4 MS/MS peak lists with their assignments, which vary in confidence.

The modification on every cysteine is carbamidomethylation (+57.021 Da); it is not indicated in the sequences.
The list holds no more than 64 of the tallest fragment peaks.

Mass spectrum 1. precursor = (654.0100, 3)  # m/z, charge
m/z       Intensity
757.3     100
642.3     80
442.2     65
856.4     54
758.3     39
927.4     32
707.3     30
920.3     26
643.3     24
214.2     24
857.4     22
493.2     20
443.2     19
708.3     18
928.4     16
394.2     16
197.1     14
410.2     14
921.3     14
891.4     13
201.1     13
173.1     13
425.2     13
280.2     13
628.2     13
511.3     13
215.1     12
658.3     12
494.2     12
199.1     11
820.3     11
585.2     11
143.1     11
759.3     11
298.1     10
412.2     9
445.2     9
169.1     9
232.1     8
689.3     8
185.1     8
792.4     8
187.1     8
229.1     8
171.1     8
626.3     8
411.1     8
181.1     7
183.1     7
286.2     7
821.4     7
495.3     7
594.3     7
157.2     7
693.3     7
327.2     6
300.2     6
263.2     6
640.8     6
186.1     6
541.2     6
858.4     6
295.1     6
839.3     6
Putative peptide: VNPTVFFDIAVDGE(me)PLGR
P(correct): 85%
What each peak is: [(232.1, "y2+"), (173.1, "y3++"), (442.2, "y4+"), (585.2, "y5+"), (642.3, "y6+"), (757.3, "y7+"), (856.4, "y8+"), (927.4, "y9+"), (412.2, "b4+"), (511.3, "b5+"), (658.3, "b6+"), (920.3, "b8+"), (327.2, "y3-H2O+"), (425.2, "y4-NH3+"), (197.1, "b2-NH3+"), (394.2, "b4-H2O+"), (493.2, "b5-H2O+"), (214.2, "b2+ or y2-H2O+"), (443.2, "y4+ 13C"), (643.3, "y6+ 13C"), (758.3, "y7+ 13C"), (857.4, "y8+ 13C"), (921.3, "b8+ 13C"), (928.4, "y9+ 13C")]

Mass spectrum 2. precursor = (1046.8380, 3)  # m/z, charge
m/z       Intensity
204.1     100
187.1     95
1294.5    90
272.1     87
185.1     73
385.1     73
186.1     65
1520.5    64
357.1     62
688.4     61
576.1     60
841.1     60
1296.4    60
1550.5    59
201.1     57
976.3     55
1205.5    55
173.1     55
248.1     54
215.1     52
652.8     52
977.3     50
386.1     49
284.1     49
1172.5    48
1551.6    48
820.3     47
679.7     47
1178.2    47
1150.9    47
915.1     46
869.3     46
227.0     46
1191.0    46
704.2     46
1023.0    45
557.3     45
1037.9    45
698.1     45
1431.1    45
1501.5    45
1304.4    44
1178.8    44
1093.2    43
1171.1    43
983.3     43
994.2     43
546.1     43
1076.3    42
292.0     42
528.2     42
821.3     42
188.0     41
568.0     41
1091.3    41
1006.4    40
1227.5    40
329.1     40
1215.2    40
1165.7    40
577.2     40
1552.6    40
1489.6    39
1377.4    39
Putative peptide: TLGLYGKDQ(deam)QEAALVDMVNDGVEDLRCK
P(correct): 30%
Not ruled out: TLGLYGKDQQEAALVDMVN(deam)DGVEDLRCK [30%]; TLGLYGKDQQ(deam)EAALVDMVNDGVEDLRCK [10%]
Same sequence; the site is what is uncertain.
What each peak is (top candidate): [(576.1, "y4+"), (820.3, "y6+"), (976.3, "y8+"), (1091.3, "y9+"), (1205.5, "y10+"), (1304.4, "y11+"), (1550.5, "y13+"), (1296.4, "y23++"), (1377.4, "y24++"), (215.1, "b2+"), (272.1, "b3+"), (385.1, "b4+"), (1489.6, "b14+"), (187.1, "a2+"), (1551.6, "y13+ 13C")]

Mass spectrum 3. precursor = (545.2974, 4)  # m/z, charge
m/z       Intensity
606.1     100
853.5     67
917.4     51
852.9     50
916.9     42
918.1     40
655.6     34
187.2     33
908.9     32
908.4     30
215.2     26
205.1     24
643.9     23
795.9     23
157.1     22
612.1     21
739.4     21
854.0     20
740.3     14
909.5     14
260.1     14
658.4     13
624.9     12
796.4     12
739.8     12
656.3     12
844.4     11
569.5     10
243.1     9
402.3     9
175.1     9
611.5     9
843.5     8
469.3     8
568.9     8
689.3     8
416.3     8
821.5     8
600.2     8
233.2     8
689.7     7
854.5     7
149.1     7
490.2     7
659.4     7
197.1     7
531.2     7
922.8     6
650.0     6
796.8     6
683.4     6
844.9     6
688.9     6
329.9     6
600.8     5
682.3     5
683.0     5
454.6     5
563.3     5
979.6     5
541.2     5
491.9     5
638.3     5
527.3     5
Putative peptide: ITMQNLNDRLASYLE(me)KVR
P(correct): 75%
Not ruled out: ITMQNLNDRLASYLEK(me)VR [10%]
Same sequence; the site is what is uncertain.
What each peak is (top candidate): [(175.1, "y1+"), (402.3, "y3+"), (658.4, "y5+"), (329.9, "y5++"), (821.5, "y6+"), (908.4, "y7+"), (979.6, "y8+"), (490.2, "y8++"), (624.9, "y10++"), (682.3, "y11++"), (739.4, "y12++"), (795.9, "y13++"), (853.5, "y14++"), (917.4, "y15++"), (655.6, "y16+++"), (215.2, "b2+"), (600.2, "b10++"), (157.1, "y1-H2O+"), (527.3, "y4-H2O+"), (197.1, "b2-H2O+"), (187.2, "a2+"), (659.4, "y5+ 13C")]

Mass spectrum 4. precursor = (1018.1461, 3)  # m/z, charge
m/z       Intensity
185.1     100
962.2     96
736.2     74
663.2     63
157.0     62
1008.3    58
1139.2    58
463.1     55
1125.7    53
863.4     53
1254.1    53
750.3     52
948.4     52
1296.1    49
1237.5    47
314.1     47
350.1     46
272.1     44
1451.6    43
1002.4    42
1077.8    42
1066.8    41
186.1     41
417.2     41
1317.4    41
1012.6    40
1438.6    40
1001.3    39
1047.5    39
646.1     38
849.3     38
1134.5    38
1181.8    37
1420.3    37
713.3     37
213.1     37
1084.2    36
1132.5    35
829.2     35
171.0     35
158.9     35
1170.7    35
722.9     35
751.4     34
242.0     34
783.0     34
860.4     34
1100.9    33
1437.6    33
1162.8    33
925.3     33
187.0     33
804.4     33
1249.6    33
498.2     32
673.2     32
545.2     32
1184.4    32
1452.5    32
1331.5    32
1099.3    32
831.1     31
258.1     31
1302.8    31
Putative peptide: no confident match

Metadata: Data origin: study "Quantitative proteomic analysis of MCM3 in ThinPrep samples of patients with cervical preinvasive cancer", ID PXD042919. organism=Homo sapiens. Pilot clinical proteomics study testing whether proteins measured in residual ThinPrep cervical cytology samples (notably MCM3 and EVPL) can discriminate women with no lesion (NILM), ASC-US and low-grade lesion or worse (≥LSIL). These runs are the label-free DDA shotgun analyses of individual patient ThinPrep samples, measured in monthly batches on two Orbitrap instruments; targeted PRM was used for quantification. The sample was digested using trypsin. Fragment tolerance: 0.5 m/z.